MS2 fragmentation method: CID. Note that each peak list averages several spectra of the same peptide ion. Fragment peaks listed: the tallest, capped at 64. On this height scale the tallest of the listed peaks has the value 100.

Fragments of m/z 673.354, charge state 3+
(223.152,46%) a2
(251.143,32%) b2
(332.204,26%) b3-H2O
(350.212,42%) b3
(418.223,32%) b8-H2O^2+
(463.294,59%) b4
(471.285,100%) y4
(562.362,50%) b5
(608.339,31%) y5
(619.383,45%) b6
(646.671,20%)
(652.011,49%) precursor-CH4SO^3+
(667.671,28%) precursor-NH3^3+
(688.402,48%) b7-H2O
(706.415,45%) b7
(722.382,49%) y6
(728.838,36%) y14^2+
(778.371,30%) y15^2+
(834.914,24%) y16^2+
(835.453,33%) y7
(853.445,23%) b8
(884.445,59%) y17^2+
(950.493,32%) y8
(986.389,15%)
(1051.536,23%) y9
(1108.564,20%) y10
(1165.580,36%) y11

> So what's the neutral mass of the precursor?
Using (m/z − 1.00728) × 3, the mass is 2017.040 Da.

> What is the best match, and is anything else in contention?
{"HIVLVGSM(+15.99)GGTDINHPLNK": 0.99}

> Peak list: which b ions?
b2, b3, b4, b5, b6, b7 and b8.

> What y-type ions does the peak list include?
y4, y5, y6, y7, y8, y9, y10, y11, y14, y15, y16 and y17.